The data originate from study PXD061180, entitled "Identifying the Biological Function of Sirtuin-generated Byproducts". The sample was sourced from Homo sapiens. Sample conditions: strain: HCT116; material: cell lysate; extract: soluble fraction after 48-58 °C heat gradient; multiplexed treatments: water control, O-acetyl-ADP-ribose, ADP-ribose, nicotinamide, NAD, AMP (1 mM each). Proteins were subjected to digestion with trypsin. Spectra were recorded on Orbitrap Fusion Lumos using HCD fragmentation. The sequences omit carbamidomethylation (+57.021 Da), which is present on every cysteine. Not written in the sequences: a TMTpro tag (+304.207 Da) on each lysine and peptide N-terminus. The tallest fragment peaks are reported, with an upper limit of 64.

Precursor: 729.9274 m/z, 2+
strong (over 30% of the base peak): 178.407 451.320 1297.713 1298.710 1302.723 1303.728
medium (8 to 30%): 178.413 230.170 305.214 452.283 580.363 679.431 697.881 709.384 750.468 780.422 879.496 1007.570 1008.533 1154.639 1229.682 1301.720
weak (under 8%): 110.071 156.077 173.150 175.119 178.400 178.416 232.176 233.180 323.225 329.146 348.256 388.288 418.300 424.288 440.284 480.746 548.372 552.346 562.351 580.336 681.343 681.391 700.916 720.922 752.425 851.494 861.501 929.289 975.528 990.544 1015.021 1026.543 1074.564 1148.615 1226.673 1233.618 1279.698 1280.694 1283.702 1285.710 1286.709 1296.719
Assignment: FQEAVEK 0.99
Modified residues: only the fixed ones
Precursor mass error: +1.9 ppm
Bond coverage: 6 of 6
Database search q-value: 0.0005
Protein's organism: Homo sapiens
Precursor neutral mass: 1457.840 Da
Residues whose order the peaks leave open: none
Marked peaks: {"451.320": "y1", "580.363": "y2", "679.431": "y3", "750.468": "y4", "1007.570": "y6", "452.283": "b1", "580.336": "b2", "709.384": "b3", "780.422": "b4", "879.496": "b5", "1008.533": "b6", "562.351": "y2-18", "861.501": "y5-18", "990.544": "y6-17", "424.288": "a1", "552.346": "a2", "681.391": "a3", "752.425": "a4", "851.494": "a5", "720.922": "precursor-18^2", "329.146": "int(QEA)", "305.214": "whole tag"}